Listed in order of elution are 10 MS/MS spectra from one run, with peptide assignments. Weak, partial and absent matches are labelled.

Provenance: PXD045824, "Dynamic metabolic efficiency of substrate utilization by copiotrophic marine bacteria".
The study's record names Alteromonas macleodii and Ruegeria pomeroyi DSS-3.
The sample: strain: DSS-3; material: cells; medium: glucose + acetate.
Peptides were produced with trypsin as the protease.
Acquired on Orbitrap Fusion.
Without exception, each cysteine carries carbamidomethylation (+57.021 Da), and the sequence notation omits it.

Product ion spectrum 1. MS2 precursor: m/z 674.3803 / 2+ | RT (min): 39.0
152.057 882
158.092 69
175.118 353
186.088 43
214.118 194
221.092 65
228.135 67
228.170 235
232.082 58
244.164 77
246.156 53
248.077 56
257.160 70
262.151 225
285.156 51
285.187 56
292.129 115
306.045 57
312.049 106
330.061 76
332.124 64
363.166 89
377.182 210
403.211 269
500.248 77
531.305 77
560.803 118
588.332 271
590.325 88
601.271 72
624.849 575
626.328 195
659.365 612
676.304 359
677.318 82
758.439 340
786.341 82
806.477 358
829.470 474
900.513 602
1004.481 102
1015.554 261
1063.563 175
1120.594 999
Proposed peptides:
1. VKGYAAVAGKPMR (99%)
Error: -2.4 ppm
Explained intensity: 60%
Bonds covered: 11 of 12
Protein match: CobW (SPO2862, Q5LPI6)
Protein positions: 285-297
Protein's organism: Ruegeria pomeroyi
Residues whose order the peaks leave open: P11-M12
Fragment matches: 158.092 y1-NH3 | 175.118 y1 | 221.092 GY internal | 228.135 VAG internal | 228.170 b2 | 257.160 AGK internal | 285.187 b3 | 292.129 GYA internal | 363.166 GYAA internal | 403.211 y3 | 531.305 y4 | 560.803 y11²⁺ | 588.332 y5 | 590.325 b6 | 624.849 y12²⁺ | 659.365 y6 | 758.439 y7 | 829.470 y8 | 900.513 y9 | 1063.563 y10 | 1120.594 y11

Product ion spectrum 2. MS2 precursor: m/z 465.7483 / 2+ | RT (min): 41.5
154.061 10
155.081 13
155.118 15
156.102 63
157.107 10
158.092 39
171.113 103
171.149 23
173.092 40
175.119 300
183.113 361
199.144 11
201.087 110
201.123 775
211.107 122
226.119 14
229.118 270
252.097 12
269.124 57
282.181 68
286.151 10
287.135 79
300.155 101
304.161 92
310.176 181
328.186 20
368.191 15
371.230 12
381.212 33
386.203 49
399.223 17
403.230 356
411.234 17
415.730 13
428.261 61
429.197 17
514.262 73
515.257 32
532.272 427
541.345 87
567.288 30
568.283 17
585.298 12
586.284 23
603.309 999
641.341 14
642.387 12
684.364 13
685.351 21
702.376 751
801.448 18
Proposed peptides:
1. EVVAEVER (99%)
Error: +0.3 ppm
Explained intensity: 85%
Bonds covered: 7 of 7
Residues whose order the peaks leave open: none
Fragment matches: 157.107 y1-H2O | 158.092 y1-NH3 | 171.113 VA internal | 171.149 VV-CO internal | 173.092 AE-CO internal | 175.119 y1 | 199.144 VV internal | 201.087 AE internal | 201.123 a2 | 211.107 b2-H2O | 229.118 b2 | 286.151 y2-H2O | 287.135 y2-NH3 | 300.155 VAE internal | 304.161 y2 | 310.176 b3-H2O | 328.186 b3 | 371.230 a4 | 381.212 b4-H2O | 386.203 y3-NH3 | 399.223 b4 | 403.230 y3 | 429.197 AEVE internal | 514.262 y4-H2O | 532.272 y4 | 585.298 y5-H2O | 586.284 y5-NH3 | 603.309 y5 | 684.364 y6-H2O | 685.351 y6-NH3 | 702.376 y6 | 801.448 y7

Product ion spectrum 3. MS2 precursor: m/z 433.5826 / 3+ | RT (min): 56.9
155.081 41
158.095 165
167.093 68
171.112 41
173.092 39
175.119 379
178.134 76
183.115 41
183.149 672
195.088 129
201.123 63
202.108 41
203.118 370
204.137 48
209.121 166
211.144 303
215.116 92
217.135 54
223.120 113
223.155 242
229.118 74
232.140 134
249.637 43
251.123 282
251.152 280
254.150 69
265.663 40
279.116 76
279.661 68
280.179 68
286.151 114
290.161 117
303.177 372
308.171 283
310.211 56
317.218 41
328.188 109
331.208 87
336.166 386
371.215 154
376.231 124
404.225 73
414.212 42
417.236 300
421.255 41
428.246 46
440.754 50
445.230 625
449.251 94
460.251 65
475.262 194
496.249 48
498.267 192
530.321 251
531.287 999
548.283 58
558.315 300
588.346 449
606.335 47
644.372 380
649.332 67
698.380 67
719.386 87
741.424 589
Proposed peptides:
1. HIGHIPIVEAGR (99%)
Error: +0.4 ppm
Explained intensity: 68%
Bonds covered: 9 of 11
Protein match: Nucleotidyltransferase/CBS/cyclic nucleotide-binding domain protein (SPO1809, Q5LSF9)
Protein positions: 236-247
Protein's organism: Ruegeria pomeroyi
Residues whose order the peaks leave open: H1-I2, V8-E9
Fragment matches: 158.095 y1-NH3 | 167.093 GH-CO internal | 171.112 IG internal | 175.119 y1 | 183.149 IP-CO internal | 195.088 GH internal | 201.123 VE-CO internal | 211.144 IP internal | 215.116 y2-NH3 | 223.120 b4²⁺ | 223.155 a2 | 229.118 VE internal | 232.140 y2 | 251.152 b2 | 279.661 b5²⁺ | 280.179 a3 | 286.151 y3-NH3 | 290.161 b3-H2O | 303.177 y3 | 308.171 b3 | 310.211 PIV internal | 328.188 b6²⁺ | 371.215 y7²⁺ | 414.212 y4-H2O | 417.236 a4 | 421.255 IGHI internal | 445.230 b4 | 530.321 a5 | 531.287 y5 | 558.315 b5 | 644.372 y6 | 741.424 y7

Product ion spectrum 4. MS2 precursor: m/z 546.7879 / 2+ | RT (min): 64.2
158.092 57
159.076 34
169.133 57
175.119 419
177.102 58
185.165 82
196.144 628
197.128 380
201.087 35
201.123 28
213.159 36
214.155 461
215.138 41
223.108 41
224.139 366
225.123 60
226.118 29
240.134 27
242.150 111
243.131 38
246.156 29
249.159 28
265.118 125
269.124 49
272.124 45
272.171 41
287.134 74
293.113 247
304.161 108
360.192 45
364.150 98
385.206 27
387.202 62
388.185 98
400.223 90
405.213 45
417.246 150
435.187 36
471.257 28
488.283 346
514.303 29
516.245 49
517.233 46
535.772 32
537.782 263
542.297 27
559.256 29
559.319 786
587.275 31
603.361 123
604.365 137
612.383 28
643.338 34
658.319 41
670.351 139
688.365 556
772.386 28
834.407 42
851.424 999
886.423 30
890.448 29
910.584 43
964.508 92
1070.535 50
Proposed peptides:
1. QLYEAALER (99%)
Error: +0.1 ppm
Explained intensity: 72%
Bonds covered: 8 of 8
Protein match: Transcriptional regulator, CarD family (SPO1420, Q5LTJ4)
Protein positions: 132-140
Protein's organism: Ruegeria pomeroyi
Residues whose order the peaks leave open: none
Fragment matches: 158.092 y1-NH3 | 175.119 y1 | 201.087 EA internal | 214.155 a2 | 215.138 LE-CO internal | 224.139 b2-H2O | 225.123 b2-NH3 | 242.150 b2 | 243.131 LE internal | 265.118 YE-CO internal | 272.124 EAA internal | 287.134 y2-NH3 | 293.113 YE internal | 304.161 y2 | 364.150 YEA internal | 385.206 EAAL internal | 387.202 b3-H2O | 388.185 b3-NH3 | 405.213 b3 | 417.246 y3 | 435.187 YEAA internal | 471.257 y4-NH3 | 488.283 y4 | 516.245 b4-H2O | 517.233 b4-NH3 | 537.782 prec-H2O²⁺ | 542.297 y5-NH3 | 559.319 y5 | 658.319 b6-H2O | 670.351 y6-H2O | 688.365 y6 | 772.386 b7-NH3 | 851.424 y7 | 964.508 y8

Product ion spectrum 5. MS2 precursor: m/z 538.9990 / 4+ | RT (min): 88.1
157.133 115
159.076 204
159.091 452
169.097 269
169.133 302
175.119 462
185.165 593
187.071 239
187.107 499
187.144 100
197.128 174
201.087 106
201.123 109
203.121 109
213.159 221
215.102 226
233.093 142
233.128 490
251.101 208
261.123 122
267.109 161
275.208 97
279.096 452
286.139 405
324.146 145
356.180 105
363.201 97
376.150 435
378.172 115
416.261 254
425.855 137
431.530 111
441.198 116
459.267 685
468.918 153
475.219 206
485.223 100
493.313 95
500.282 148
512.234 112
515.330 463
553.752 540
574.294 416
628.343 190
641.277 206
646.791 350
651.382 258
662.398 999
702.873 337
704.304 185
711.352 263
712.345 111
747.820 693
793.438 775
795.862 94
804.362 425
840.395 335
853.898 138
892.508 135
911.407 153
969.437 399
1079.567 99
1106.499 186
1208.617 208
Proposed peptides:
1. APYDVLSDWHEEHDGNLR (99%)
Error: +2.7 ppm
Explained intensity: 40%
Bonds covered: 14 of 17
Protein match: Nicotinate phosphoribosyltransferase (pncB, Q5LWQ2)
Protein positions: 276-293
Protein's organism: Ruegeria pomeroyi
Residues whose order the peaks leave open: A1-P2, G15-L17
Fragment matches: 159.091 W immonium | 169.097 b2 | 175.119 y1 | 356.180 y6²⁺ | 376.150 PYD internal | 431.530 y10³⁺ | 459.267 y4 | 475.219 PYDV internal | 485.223 y8²⁺ | 553.752 y9²⁺ | 574.294 y5 | 646.791 y10²⁺ | 704.304 y11²⁺ | 711.352 y6 | 747.820 y12²⁺ | 804.362 y13²⁺ | 840.395 y7 | 853.898 y14²⁺ | 911.407 y15²⁺ | 969.437 y8 | 1106.499 y9

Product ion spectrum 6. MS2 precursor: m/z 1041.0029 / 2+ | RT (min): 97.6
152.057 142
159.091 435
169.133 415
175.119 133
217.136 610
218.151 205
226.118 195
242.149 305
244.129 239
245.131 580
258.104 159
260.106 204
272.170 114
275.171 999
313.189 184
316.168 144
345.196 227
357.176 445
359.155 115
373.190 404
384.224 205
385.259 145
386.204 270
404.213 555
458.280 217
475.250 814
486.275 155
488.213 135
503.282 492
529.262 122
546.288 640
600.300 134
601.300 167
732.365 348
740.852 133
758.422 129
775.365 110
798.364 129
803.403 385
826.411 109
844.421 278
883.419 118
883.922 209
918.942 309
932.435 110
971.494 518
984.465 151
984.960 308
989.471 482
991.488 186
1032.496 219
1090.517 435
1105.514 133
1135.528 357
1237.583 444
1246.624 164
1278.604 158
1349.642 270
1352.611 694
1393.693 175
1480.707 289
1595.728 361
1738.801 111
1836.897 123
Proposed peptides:
1. IMAGLDKDFTGEAWAAEGAK (99%)
Error: -1.1 ppm
Explained intensity: 77%
Bonds covered: 18 of 19
Protein match: Energy-dependent translational throttle protein EttA (ettA, Q5LW96)
Protein positions: 53-72
Protein's organism: Ruegeria pomeroyi
Residues whose order the peaks leave open: A19-K20
Fragment matches: 159.091 W immonium | 217.136 a2 | 218.151 y2 | 242.149 AGL internal | 244.129 DK internal | 245.131 b2 | 260.106 MAG internal | 275.171 y3 | 316.168 b3 | 345.196 a4 | 357.176 AGLD internal | 359.155 DKD internal | 373.190 b4 | 386.204 y4-H2O | 404.213 y4 | 458.280 a5 | 475.250 y5 | 486.275 b5 | 529.262 y6-NH3 | 546.288 y6 | 601.300 b6 | 732.365 y7 | 740.852 y14²⁺ | 798.364 y15²⁺ | 803.403 y8 | 826.411 b8-H2O | 844.421 b8 | 883.419 y17²⁺ | 883.922 y17²⁺ 13C | 918.942 y18²⁺ | 932.435 y9 | 984.465 y19²⁺ | 984.960 y19²⁺ 13C | 989.471 y10 | 991.488 b9 | 1032.496 prec-NH3²⁺ | 1090.517 y11 | 1237.583 y12 | 1278.604 b12 | 1349.642 b13 | 1352.611 y13 | 1480.707 y14 | 1595.728 y15

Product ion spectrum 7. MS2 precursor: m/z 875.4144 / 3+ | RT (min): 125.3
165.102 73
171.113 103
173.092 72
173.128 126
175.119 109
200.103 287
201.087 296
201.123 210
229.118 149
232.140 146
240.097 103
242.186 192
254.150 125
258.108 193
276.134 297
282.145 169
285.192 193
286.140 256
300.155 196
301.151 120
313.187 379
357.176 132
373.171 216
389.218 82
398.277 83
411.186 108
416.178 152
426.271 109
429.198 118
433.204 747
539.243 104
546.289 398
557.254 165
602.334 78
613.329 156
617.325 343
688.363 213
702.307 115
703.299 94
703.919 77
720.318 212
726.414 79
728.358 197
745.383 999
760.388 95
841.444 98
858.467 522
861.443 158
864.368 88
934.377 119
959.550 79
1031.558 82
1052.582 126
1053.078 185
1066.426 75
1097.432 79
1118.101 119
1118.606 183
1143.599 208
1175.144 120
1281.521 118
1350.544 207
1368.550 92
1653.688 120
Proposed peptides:
1. EAVEQYGSSDSGASLGDILGAALKGDN (99%)
Error: -1.4 ppm
Explained intensity: 76%
Bonds covered: 17 of 26
Protein match: 30S ribosomal protein S1 (rpsA, Q5LVA0)
Protein positions: 532-558
Protein's organism: Ruegeria pomeroyi
Residues whose order the peaks leave open: E1-A2, G7-S8, S9-D10, S11-A13, G16-D17, K24-N27
Fragment matches: 171.113 AV internal | 173.092 a2 | 173.128 SL-CO internal | 200.103 GAA internal | 201.087 b2 | 201.123 SL internal | 229.118 VE internal | 240.097 EQ-H2O internal | 242.186 LK internal | 258.108 EQ internal | 282.145 b3-H2O | 286.140 LGD internal | 300.155 b3 | 301.151 KGD internal | 313.187 LGAA internal | 357.176 VEQ internal | 373.171 SLGD internal | 411.186 b4-H2O | 416.178 y4-NH3 | 429.198 b4 | 433.204 y4 | 539.243 b5-H2O | 546.289 y5 | 557.254 b5 | 617.325 y6 | 688.363 y7 | 702.307 b6-H2O | 703.299 b6-NH3 | 720.318 b6 | 728.358 y8-NH3 | 745.383 y8 | 841.444 y9-NH3 | 858.467 y9 | 864.368 b8 | 934.377 b9-NH3 | 1066.426 b10 | 1143.599 y12 | 1281.521 b13 | 1350.544 b14-H2O | 1368.550 b14 | 1653.688 b17

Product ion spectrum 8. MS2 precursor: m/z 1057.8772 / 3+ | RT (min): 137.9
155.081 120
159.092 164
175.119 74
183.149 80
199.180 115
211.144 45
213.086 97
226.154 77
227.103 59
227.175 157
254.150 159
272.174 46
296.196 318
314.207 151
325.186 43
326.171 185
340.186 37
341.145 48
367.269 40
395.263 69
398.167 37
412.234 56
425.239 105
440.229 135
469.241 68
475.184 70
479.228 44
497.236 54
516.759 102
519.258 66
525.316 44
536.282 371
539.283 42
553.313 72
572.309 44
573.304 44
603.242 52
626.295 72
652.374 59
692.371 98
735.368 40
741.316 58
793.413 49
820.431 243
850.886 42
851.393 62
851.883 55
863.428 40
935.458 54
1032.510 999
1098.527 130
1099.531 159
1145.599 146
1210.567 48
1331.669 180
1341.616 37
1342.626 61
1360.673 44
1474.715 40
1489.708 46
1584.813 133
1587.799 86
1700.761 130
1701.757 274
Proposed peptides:
1. GGIPIDVFYQTGPELPGVWIPDQGVPTYR (90%)
Error: +0.7 ppm
Explained intensity: 61%
Bonds covered: 12 of 28
Protein match: NADPH-dependent 7-cyano-7-deazaguanine reductase (queF, Q5LM10)
Protein positions: 124-152
Protein's organism: Ruegeria pomeroyi
Residues whose order the peaks leave open: G1-P4, I5-V7, F8-E14, P16-V18, G24-V25, P26-Y28
Fragment matches: 155.081 GP internal | 159.092 W immonium | 175.119 y1 | 183.149 IP-CO internal | 211.144 IP internal | 213.086 PD internal | 227.103 PE internal | 254.150 PGV internal | 325.186 b4 | 326.171 PID internal | 340.186 PEL internal | 341.145 PDQ internal | 398.167 PDQG internal | 425.239 PIDV internal | 440.229 PGVW internal | 497.236 PDQGV internal | 516.759 y9²⁺ | 519.258 y4-NH3 | 536.282 y4 | 553.313 PGVWI internal | 572.309 PIDVF internal | 573.304 y10²⁺ | 652.374 b7 | 692.371 y6 | 735.368 PIDVFY internal | 820.431 y7 | 935.458 y8 | 1032.510 y9 | 1145.599 y10 | 1331.669 y11 | 1474.715 b14 | 1584.813 y14 | 1587.799 b15

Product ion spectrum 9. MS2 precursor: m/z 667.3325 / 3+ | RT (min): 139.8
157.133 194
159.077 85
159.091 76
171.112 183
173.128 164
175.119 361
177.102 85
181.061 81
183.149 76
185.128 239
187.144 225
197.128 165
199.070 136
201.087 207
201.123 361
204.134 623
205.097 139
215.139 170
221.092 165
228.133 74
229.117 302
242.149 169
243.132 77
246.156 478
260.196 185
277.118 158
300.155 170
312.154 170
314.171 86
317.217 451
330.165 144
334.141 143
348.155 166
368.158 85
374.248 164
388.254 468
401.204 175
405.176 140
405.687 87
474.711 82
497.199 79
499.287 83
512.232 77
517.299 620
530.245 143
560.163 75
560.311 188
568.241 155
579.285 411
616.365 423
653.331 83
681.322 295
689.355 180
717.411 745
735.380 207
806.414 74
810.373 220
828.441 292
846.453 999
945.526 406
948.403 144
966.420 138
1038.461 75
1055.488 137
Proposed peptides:
1. YGFEALESSAVETVEALGK (99%)
Error: -1.5 ppm
Explained intensity: 72%
Bonds covered: 14 of 18
Protein match: Histidine--tRNA ligase (hisS, Q5LVN3)
Protein positions: 43-61
Protein's organism: Ruegeria pomeroyi
Residues whose order the peaks leave open: Y1-G2, S8-A10, G18-K19
Fragment matches: 157.133 AL-CO internal | 159.077 SA internal | 171.112 AV internal | 173.128 TV-CO internal | 177.102 GF-CO internal | 185.128 AL internal | 201.087 EA internal | 201.123 TV internal | 204.134 y2 | 205.097 GF internal | 215.139 LE-CO internal | 221.092 b2 | 229.117 VE internal | 242.149 ALG internal | 243.132 LE internal | 277.118 FE internal | 300.155 AVE internal | 312.154 LES-H2O internal | 314.171 EAL internal | 317.217 y3 | 330.165 LES internal | 334.141 GFE internal | 348.155 FEA internal | 368.158 b3 | 388.254 y4 | 401.204 ALES internal | 405.176 GFEA internal | 497.199 b4 | 499.287 y5-H2O | 517.299 y5 | 568.241 b5 | 616.365 y6 | 653.331 a6 | 681.322 b6 | 717.411 y7 | 810.373 b7 | 828.441 y8-H2O | 846.453 y8 | 945.526 y9 | 966.420 b9-H2O

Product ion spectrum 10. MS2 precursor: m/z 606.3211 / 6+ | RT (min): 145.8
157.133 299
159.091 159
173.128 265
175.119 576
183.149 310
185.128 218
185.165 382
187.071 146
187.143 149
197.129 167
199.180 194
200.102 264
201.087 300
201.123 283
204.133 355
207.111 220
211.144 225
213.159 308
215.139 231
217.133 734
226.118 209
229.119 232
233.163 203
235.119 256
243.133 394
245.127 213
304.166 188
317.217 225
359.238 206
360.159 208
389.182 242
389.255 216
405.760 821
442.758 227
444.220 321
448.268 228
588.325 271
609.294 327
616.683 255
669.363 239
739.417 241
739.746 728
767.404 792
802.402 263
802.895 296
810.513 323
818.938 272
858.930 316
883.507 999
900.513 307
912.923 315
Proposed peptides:
1. ADIKPGNAMPFSGMPIGTIVHNIEMKPGKGGQIAR (60%)
Fragment matches: 175.119 y1 | 187.071 b2 | 359.238 y3 | 389.182 EMK internal | 616.683 y17³⁺ | 669.363 y19³⁺ | 739.417 y21³⁺ | 767.404 b8 | 883.507 y9